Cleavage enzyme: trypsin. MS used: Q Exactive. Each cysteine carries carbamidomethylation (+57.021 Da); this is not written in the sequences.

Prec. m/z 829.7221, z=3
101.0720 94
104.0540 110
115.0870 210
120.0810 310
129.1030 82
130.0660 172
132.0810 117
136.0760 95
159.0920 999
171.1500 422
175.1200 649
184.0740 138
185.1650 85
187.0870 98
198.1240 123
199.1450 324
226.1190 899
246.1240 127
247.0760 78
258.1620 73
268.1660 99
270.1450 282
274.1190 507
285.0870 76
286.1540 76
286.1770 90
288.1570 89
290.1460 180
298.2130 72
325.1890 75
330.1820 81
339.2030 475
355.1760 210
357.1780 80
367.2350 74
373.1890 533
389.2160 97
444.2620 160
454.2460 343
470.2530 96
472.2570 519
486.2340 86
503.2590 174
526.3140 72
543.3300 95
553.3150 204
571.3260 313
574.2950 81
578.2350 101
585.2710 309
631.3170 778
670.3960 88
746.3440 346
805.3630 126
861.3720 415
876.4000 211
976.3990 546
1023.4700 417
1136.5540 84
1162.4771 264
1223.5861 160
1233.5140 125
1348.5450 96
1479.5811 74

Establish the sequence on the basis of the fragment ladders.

The precursor has m/z 829.7221 and charge 3+, which gives a neutral mass of 2486.144 Da.

y series, read from the C-terminus, starting from water plus a proton (19.018):
y1 175.1200: +156.1022 = R
y2 290.1460: +115.0260 = D
y3 389.2160: +99.0700 = V
y4 503.2590: +114.0430 = N
y5 574.2950: +71.0360 = A
y6 631.3170: +57.0220 = G
y7 746.3440: +115.0270 = D
y8 861.3720: +115.0280 = D
y9 976.3990: +115.0270 = D
y10 1162.4771: +186.0781 = W
y11 1233.5140: +71.0369 = A
y12 1348.5450: +115.0310 = D
y13 1479.5811: +131.0361 = M
Remainder from the last y ion to MH+: 1007.57 = a gap, left open

b series | from N-terminus | start H+ (1.007):
b2 199.1450: +198.1377 = a mass that would fit V + V
b3 286.1770: +87.0320 = S
b4 472.2570: +186.0800 = W
b5 571.3260: +99.0690 = V
b6 670.3960: +99.0700 = V

Across the two ladders, b 670.3960 to the complement of y 1479.5811: 338.18 = a gap, left open

So far the sequence reads <198.1377>SWVV<338.18>MDAWDDDGANVDR, with masses in place of the unread parts.

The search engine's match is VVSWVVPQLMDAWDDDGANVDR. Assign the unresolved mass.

Gap 198.1377 -> VV (198.137)
Gap 338.18 -> PQL (338.195)
Peptide mass: 2486.154 Da (calculated).

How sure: confident, 99%
Peaks accounted for:
  101.0720 immonium Q
  104.0540 immonium M
  159.0920 immonium W
  171.1500 a2
  175.1200 y1
  198.1240 PQ-CO internal
  199.1450 b2
  226.1190 PQ internal
  246.1240 SW-CO internal
  247.0760 MD internal
  258.1620 WV-CO internal
  268.1660 b3-H2O
  274.1190 SW internal
  286.1540 WV internal
  286.1770 b3
  290.1460 y2
  325.1890 VPQ internal
  339.2030 PQL internal
  355.1760 VSW-H2O internal
  373.1890 VSW internal
  389.2160 y3
  444.2620 a4
  454.2460 b4-H2O
  472.2570 b4
  486.2340 y4-NH3
  503.2590 y4
  543.3300 a5
  553.3150 b5-H2O
  571.3260 b5
  574.2950 y5
  585.2710 PQLMD internal
  631.3170 y6
  670.3960 b6
  746.3440 y7
  861.3720 y8
  976.3990 y9
  1162.4771 y10
  1233.5140 y11
  1348.5450 y12
  1479.5811 y13